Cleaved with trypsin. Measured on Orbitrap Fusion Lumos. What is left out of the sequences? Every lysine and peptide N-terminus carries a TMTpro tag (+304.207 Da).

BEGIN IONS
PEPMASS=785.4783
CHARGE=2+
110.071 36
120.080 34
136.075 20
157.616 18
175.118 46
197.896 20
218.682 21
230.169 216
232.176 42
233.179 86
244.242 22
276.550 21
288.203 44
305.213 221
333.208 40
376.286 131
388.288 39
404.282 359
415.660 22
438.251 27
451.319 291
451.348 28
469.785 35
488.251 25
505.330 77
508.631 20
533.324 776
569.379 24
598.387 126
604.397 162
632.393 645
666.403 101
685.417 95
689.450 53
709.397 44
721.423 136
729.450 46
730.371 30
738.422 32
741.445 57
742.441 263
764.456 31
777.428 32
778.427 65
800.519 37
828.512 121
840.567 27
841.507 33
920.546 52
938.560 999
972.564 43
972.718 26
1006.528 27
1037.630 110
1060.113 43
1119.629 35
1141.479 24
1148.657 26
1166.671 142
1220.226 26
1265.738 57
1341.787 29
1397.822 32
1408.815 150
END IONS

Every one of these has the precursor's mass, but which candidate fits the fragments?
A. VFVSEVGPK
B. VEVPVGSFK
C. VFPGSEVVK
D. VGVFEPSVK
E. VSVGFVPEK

Candidate B: VEVPVGSFK. The number of matched b and y ions is 5 for A, 16 for B, 4 for C, 4 for D and 4 for E.

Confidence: very high
Annotation: 120.08 -> immonium F, 305.21 -> whole tag, 376.29 -> a1, 404.28 -> b1, 451.32 -> y1, 469.79 -> y6^2, 488.25 -> internal PVGSF, 505.33 -> a2, 533.32 -> b2, 598.39 -> y2, 604.40 -> a3, 632.39 -> b3, 685.42 -> y3, 729.45 -> b4, 742.44 -> y4, 800.52 -> a5, 828.51 -> b5, 841.51 -> y5, 920.55 -> y6-H2O, 938.56 -> y6, 972.56 -> b7, 1037.63 -> y7, 1119.63 -> b8, 1148.66 -> y8-H2O, 1166.67 -> y8